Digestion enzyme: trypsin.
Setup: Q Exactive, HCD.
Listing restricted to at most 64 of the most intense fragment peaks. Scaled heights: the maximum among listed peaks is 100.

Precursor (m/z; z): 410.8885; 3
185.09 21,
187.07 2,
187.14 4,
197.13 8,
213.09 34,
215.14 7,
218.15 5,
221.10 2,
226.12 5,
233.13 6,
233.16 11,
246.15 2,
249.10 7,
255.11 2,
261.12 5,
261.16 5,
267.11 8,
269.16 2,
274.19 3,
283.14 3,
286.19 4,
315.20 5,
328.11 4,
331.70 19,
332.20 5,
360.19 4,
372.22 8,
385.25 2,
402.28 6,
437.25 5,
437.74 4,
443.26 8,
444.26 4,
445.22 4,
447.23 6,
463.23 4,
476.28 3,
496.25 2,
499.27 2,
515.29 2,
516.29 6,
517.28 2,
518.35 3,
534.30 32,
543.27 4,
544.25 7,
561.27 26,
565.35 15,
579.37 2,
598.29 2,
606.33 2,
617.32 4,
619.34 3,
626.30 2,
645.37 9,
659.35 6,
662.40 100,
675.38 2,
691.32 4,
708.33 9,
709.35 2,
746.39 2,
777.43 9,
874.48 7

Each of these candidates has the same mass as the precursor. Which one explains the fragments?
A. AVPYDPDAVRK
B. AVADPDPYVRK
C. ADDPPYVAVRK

Answer: B
b and y ion matches: 1 for A, 7 for B and 2 for C.

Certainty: confident, 99%
Fragment ions: y3 = 402.28; y4 = 565.35; y5 = 662.40; y5^2 = 331.70; y6 = 777.43; y7 = 874.48; y7^2 = 437.74; y2-NH3 = 286.19; y3-NH3 = 385.25; y5-NH3 = 645.37; int. DPD = 328.11; int. PYV = 360.19; int. PYVR = 516.29